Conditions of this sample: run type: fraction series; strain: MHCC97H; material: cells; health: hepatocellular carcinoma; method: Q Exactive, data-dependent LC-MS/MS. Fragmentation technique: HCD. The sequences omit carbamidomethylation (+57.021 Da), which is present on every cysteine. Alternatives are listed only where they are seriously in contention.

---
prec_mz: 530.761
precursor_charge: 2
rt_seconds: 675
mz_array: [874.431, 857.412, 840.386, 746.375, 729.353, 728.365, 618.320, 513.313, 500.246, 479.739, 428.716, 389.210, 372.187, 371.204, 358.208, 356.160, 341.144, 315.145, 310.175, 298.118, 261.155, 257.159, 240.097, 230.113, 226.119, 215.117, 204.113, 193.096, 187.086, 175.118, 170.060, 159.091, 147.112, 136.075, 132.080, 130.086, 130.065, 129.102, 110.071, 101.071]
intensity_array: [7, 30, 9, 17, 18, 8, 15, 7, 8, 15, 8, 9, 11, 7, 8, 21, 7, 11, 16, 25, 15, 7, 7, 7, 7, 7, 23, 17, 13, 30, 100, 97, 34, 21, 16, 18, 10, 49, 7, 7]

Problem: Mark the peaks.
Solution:
147.112 y1
261.155 y2
389.210 y3
618.320 y5
746.375 y6
874.431 y7
315.145 b2
129.102 y1-H2O
130.086 y1-NH3
371.204 y3-H2O
372.187 y3-NH3
500.246 y4-NH3
728.365 y6-H2O
729.353 y6-NH3
857.412 y7-NH3
428.716 y7-H2O(2+)
298.118 b2-NH3
230.113 internal QT
101.071 immonium Q
159.091 immonium W

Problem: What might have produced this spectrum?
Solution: WQQTQQNK
Confidence in the match: 99%

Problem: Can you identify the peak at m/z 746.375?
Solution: The peak at m/z 746.375 is y6: the last 6 residues (QTQQNK), charge 1+.

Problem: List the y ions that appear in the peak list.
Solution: y1, y2, y3, y5, y6 and y7.